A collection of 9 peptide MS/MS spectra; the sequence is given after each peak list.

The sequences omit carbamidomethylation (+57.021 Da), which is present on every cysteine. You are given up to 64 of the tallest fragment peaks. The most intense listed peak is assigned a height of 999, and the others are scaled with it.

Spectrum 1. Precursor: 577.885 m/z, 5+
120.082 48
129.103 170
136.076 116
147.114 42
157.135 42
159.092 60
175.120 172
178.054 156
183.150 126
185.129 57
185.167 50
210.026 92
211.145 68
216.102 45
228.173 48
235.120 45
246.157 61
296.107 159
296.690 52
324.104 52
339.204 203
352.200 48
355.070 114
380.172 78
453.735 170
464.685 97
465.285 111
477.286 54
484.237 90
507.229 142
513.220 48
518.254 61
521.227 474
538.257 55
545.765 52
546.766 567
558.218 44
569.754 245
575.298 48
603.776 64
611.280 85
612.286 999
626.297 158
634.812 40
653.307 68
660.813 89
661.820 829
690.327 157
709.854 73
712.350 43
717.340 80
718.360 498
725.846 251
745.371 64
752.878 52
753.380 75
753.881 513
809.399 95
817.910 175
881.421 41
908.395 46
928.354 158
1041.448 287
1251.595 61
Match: CYPHPGSELPLQALVMGEGTCEKRR
Reliability: 0.99
PTMs: only the fixed ones
Cleavages seen: 14 of 24
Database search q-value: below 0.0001
From protein: Insulin-like growth factor-binding protein 2 (IGFBP2, P18065)
Neutral mass: 2884.389 Da
Residues whose order the peaks leave open: C1-Y2, P3-H4, P5-E8, G19-R24
What each peak is:
175.120 y1
453.735 y7²⁺
518.254 y8²⁺
546.766 y9²⁺
612.286 y10²⁺
661.820 y11²⁺
718.360 y12²⁺
753.881 y13²⁺
817.910 y14²⁺
324.104 b2
558.218 b4
464.685 b8²⁺
1041.448 b9
521.227 b9²⁺
569.754 b10²⁺
1251.595 b11
626.297 b11²⁺
690.327 b12²⁺
725.846 b13²⁺
538.257 y9-NH3²⁺
603.776 y10-NH3²⁺
653.307 y11-NH3²⁺
709.854 y12-NH3²⁺
745.371 y13-NH3²⁺
809.399 y14-NH3²⁺
296.107 a2
157.135 int. AL-CO
183.150 int. LP-CO
185.129 int. AL
211.145 int. LP
235.120 int. PH
339.204 int. PLQ
136.076 immonium Y

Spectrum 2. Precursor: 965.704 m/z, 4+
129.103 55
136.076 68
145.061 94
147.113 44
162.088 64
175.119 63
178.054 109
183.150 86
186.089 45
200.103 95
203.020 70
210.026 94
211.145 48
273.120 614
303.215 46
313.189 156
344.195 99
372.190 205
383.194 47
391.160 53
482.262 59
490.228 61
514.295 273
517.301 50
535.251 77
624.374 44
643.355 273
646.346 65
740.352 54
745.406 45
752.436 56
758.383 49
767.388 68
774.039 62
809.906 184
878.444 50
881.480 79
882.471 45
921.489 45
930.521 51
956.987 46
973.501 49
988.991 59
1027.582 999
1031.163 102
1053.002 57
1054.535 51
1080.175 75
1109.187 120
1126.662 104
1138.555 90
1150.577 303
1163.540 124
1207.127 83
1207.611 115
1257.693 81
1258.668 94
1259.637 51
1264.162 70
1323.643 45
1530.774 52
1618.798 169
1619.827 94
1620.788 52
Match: SGQVYSFGCNDEGALGRDTSVEGSEMVPGKVELQEK
Reliability: 0.90
PTMs: only the fixed ones
Cleavages seen: 12 of 35
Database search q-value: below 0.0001
From protein: Regulator of chromosome condensation (RCC1, P18754)
Neutral mass: 3858.787 Da
Residues whose order the peaks leave open: S1-G2, F7-E25, M26-V27, G29-K30, L33-E35
What each peak is:
147.113 y1
517.301 y4
646.346 y5
745.406 y6
930.521 y8
1027.582 y9
514.295 y9²⁺
1257.693 y11
1080.175 y30³⁺
1109.187 y31³⁺
1163.540 y32³⁺
145.061 b2
273.120 b3
372.190 b4
535.251 b5
129.103 y1-H2O
344.195 a4
186.089 int. GQ
624.374 int. PGKVEL
136.076 immonium Y

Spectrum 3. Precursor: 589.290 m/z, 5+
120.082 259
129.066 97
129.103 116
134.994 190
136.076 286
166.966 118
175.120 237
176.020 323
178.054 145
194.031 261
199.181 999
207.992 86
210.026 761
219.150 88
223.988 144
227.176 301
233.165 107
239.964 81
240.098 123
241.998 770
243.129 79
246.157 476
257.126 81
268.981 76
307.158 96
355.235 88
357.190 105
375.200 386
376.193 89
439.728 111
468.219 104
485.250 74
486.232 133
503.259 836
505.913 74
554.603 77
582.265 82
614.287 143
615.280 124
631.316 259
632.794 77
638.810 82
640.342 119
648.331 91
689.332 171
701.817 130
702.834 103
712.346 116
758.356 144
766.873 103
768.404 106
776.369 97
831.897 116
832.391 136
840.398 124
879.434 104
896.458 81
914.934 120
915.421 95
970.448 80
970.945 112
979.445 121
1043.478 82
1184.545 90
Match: LIQGAPTIRGDPECHLFYNEQQEAR
Reliability: 0.90
PTMs: only the fixed ones
Cleavages seen: 8 of 24
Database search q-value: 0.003
From protein: Insulin-like growth factor-binding protein 2 (IGFBP2, P18065)
Neutral mass: 2941.414 Da
Residues whose order the peaks leave open: G4-L16, F17-E20
What each peak is:
175.120 y1
246.157 y2
375.200 y3
503.259 y4
631.316 y5
1184.545 y9
227.176 b2
355.235 b3
357.190 y3-H2O
485.250 y4-H2O
486.232 y4-NH3
243.129 y4-H2O²⁺
614.287 y5-NH3
307.158 y5-H2O²⁺
199.181 a2
129.066 int. GA
257.126 int. QQ
640.342 int. PTIRGD
120.082 immonium F
136.076 immonium Y

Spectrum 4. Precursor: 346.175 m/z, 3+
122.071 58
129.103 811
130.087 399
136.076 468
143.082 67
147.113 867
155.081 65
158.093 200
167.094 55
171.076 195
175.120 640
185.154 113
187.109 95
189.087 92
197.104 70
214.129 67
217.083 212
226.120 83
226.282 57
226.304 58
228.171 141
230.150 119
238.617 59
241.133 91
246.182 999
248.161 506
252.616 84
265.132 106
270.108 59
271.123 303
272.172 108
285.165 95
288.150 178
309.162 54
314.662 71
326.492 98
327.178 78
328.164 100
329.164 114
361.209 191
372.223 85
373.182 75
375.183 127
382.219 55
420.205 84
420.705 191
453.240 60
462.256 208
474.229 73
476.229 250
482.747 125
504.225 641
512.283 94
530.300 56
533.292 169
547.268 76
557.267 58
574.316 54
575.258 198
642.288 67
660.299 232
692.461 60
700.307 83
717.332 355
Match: MRSEATDVK
Reliability: 0.99
PTMs: none
Cleavages seen: 8 of 8
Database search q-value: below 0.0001
From protein: Myoferlin (MYOF, Q9NZM1)
Neutral mass: 1035.503 Da
Residues whose order the peaks leave open: none
What each peak is:
147.113 y1
246.182 y2
361.209 y3
462.256 y4
533.292 y5
453.240 y8²⁺
288.150 b2
375.183 b3
504.225 b4
252.616 b4²⁺
575.258 b5
129.103 y1-H2O
130.087 y1-NH3
228.171 y2-H2O
271.123 b2-NH3
476.229 a4
547.268 a5
373.182 int. RSE

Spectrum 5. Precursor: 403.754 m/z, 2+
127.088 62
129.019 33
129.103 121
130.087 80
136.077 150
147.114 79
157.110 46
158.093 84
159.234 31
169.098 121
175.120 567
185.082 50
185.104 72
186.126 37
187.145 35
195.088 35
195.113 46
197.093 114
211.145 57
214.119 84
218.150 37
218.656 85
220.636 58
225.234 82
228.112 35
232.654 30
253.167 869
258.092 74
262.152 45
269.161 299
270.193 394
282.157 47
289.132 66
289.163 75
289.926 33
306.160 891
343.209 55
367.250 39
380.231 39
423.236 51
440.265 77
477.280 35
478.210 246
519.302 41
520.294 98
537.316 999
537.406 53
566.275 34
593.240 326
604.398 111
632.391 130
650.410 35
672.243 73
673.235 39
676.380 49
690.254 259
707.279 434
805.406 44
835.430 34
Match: LRPPPAR
Reliability: 0.85
PTMs: none
Cleavages seen: 4 of 6
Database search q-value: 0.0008
From protein: Insulin-like growth factor-binding protein 2 (IGFBP2, P18065)
Neutral mass: 805.493 Da
Residues whose order the peaks leave open: L1-R2, P5-A6
What each peak is:
175.120 y1
343.209 y3
440.265 y4
220.636 y4²⁺
537.316 y5
269.161 y5²⁺
270.193 b2
367.250 b3
232.654 b4²⁺
632.391 b6
157.110 y1-H2O
158.093 y1-NH3
423.236 y4-NH3
520.294 y5-NH3
253.167 b2-NH3
604.398 a6
169.098 int. PA
195.113 int. PP

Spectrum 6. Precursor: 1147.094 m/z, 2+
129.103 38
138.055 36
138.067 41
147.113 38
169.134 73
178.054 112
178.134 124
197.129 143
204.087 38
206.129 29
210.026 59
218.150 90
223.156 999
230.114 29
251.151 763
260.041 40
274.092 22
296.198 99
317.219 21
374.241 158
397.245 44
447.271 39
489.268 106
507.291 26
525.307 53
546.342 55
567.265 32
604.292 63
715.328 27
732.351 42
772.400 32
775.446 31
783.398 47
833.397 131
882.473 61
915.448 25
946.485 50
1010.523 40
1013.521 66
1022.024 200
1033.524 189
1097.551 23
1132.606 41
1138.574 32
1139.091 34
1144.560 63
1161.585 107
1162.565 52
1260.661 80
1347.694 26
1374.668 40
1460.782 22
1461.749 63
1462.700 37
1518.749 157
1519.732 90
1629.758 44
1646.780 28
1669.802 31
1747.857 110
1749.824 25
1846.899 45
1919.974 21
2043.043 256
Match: HIPVVTQGSNVQSLTQDDGVAK
Reliability: 0.99
PTMs: none
Cleavages seen: 18 of 21
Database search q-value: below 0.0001
From protein: Complement C3 (C3, Q2UVX4)
Neutral mass: 2292.173 Da
Residues whose order the peaks leave open: H1-I2, P3-V4, G8-S9
What each peak is:
147.113 y1
218.150 y2
317.219 y3
374.241 y4
489.268 y5
604.292 y6
732.351 y7
833.397 y8
946.485 y9
1161.585 y11
1374.668 y13
1518.749 y15
1646.780 y16
1747.857 y17
1846.899 y18
2043.043 y20
1022.024 y20²⁺
251.151 b2
447.271 b4
546.342 b5
775.446 b7
1033.524 b10
1132.606 b11
1260.661 b12
1347.694 b13
1460.782 b14
1919.974 b18
129.103 y1-H2O
715.328 y7-NH3
1144.560 y11-NH3
1629.758 y16-NH3
915.448 y18-NH3²⁺
1013.521 y20-NH3²⁺
772.400 b15-H2O²⁺
223.156 a2
1138.574 parent-NH3²⁺
169.134 int. PV-CO
197.129 int. PV
230.114 int. TQ
296.198 int. PVV
397.245 int. PVVT
525.307 int. PVVTQ

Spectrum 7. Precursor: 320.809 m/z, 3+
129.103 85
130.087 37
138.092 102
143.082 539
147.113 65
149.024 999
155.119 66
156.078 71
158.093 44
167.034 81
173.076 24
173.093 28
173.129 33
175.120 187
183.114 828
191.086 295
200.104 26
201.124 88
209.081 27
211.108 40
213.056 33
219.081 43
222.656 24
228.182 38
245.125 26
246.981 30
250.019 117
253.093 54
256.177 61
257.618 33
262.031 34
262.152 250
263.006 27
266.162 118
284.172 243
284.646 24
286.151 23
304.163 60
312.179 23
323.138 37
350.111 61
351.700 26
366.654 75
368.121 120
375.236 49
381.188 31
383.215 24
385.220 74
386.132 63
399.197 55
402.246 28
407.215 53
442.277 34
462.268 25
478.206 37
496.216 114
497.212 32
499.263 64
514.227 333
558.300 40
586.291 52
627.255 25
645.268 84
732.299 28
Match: EVSMDDHK
Reliability: 0.99
PTMs: none
Cleavages seen: 6 of 7
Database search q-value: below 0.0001
From protein: Sodium/potassium-transporting ATPase subunit alpha-1 (ATP1A1, P05023)
Neutral mass: 959.405 Da
Residues whose order the peaks leave open: E1-V2
What each peak is:
147.113 y1
284.172 y2
399.197 y3
200.104 y3²⁺
514.227 y4
257.618 y4²⁺
645.268 y5
323.138 y5²⁺
732.299 y6
366.654 y6²⁺
129.103 y1-H2O
130.087 y1-NH3
266.162 y2-H2O
381.188 y3-H2O
496.216 y4-H2O
627.255 y5-H2O
211.108 b2-H2O
201.124 a2
368.121 int. DDH

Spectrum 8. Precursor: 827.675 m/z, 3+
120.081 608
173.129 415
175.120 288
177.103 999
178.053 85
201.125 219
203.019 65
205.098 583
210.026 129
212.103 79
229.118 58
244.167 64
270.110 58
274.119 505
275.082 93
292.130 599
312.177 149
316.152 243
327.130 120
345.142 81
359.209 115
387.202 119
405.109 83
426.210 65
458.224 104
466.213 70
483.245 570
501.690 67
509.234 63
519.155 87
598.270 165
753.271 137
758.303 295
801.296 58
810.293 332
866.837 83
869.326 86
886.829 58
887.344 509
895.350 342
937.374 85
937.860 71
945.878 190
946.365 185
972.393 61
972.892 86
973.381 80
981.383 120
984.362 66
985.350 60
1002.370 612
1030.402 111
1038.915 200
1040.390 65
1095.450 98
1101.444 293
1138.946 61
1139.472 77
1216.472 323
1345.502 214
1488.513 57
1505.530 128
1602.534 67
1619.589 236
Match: GFSLDATGLNCEDVDECDGNHR
Reliability: 0.99
PTMs: only the fixed ones
Cleavages seen: 19 of 21
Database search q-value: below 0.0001
From protein: Fibrillin-2 (FBN2, P35556)
Neutral mass: 2480.003 Da
Residues whose order the peaks leave open: G1-F2, G19-N20
What each peak is:
175.120 y1
312.177 y2
483.245 y4
598.270 y5
758.303 y6
887.344 y7
1002.370 y8
501.690 y8²⁺
1101.444 y9
1216.472 y10
1345.502 y11
1505.530 y12
753.271 y12²⁺
1619.589 y13
810.293 y13²⁺
866.837 y14²⁺
895.350 y15²⁺
945.878 y16²⁺
981.383 y17²⁺
1038.915 y18²⁺
1095.450 y19²⁺
205.098 b2
292.130 b3
466.213 y4-NH3
869.326 y7-H2O
984.362 y8-H2O
985.350 y8-NH3
1488.513 y12-NH3
801.296 y13-H2O²⁺
886.829 y15-NH3²⁺
937.374 y16-NH3²⁺
972.393 y17-H2O²⁺
972.892 y17-NH3²⁺
1030.402 y18-NH3²⁺
274.119 b3-H2O
387.202 b4-H2O
177.103 a2
173.129 int. SL-CO
201.125 int. SL
229.118 int. LD
275.082 int. NC
316.152 int. SLD
345.142 int. DATG
405.109 int. CED
519.155 int. NCED
120.081 immonium F

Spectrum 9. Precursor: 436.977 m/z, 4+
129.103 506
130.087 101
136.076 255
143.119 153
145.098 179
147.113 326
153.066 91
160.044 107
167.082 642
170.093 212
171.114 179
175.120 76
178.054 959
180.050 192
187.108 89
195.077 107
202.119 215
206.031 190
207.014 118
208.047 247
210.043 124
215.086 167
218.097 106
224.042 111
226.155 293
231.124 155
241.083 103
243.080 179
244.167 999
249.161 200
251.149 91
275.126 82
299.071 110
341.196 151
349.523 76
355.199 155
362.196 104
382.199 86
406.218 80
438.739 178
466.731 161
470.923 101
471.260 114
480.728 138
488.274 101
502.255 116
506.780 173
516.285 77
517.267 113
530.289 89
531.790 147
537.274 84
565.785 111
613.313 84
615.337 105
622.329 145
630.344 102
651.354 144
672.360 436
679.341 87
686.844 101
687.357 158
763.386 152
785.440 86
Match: (pyro)-QM(ox)GKGGKHHLGLEEPK
Reliability: 0.99
PTMs: cyclisation to pyroglutamate on the N-terminus and oxidation on M2
Cleavages seen: 9 of 15
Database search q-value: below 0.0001
From protein: Insulin-like growth factor-binding protein 2 (IGFBP2, P18065)
Neutral mass: 1743.879 Da
Residues whose order the peaks leave open: Q1-K4, G5-K7
What each peak is:
147.113 y1
244.167 y2
187.108 y3²⁺
502.255 y4
615.337 y5
672.360 y6
785.440 y7
530.289 y9²⁺
651.354 y12²⁺
480.728 b9²⁺
537.274 b10²⁺
565.785 b11²⁺
622.329 b12²⁺
686.844 b13²⁺
129.103 y1-H2O
130.087 y1-NH3
226.155 y2-H2O
355.199 y3-H2O
195.077 b2-CH4SO
299.071 b3-NH3
613.313 b12-H2O²⁺

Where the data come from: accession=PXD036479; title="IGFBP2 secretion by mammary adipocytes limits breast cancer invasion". The sample derives from Homo sapiens. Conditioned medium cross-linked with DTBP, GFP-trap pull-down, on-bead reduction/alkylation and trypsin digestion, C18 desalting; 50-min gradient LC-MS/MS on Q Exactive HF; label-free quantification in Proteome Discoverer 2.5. Protein digestion was performed with trypsin. Mass spectrometer Q Exactive HF, fragmentation HCD.